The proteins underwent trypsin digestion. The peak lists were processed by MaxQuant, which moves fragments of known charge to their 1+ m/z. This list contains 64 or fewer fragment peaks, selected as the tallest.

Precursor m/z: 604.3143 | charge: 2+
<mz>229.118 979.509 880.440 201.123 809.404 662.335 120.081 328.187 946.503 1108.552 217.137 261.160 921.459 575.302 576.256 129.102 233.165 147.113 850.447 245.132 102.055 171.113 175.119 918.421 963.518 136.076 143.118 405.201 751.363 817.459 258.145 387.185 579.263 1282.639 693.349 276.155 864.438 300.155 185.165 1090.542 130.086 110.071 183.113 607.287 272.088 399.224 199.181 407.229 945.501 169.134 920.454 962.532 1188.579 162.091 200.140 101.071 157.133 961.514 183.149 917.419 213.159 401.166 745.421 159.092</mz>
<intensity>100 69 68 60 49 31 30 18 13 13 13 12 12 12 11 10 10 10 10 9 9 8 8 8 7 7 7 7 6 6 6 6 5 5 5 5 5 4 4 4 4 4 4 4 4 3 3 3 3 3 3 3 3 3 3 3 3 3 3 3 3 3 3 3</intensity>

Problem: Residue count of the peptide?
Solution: Peptide length = 11 residues.

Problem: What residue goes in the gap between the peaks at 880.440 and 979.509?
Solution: Between the peaks lies a gap of 99.069, matching valine (V), for which the residue mass is 99.068.

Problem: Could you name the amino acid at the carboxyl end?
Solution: Lysine, K.

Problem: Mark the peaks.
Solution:
mz,ion
147.113,y1 +K
276.155,y2 +E
405.201,y3 +E
575.302,y5 +GL
662.335,y6 +S
809.404,y7 +F
880.440,y8 +A
979.509,y9 +V
1108.552,y10 +E
229.118,b2 +VE
328.187,b3 +V
399.224,b4 +A
129.102,y1-H2O
130.086,y1-NH3
258.145,y2-H2O
387.185,y3-H2O
1090.542,y10-H2O
201.123,a2
143.118,internal VA-CO
171.113,internal VA
300.155,internal EVA
102.055,Imm-E
120.081,Imm-F

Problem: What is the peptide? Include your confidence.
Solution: VEVAFSGLEEK (prob. 0.99)

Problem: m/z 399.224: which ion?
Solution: The ion b4 accounts for m/z 399.224: the first 4 residues (VEVA), charge 1+.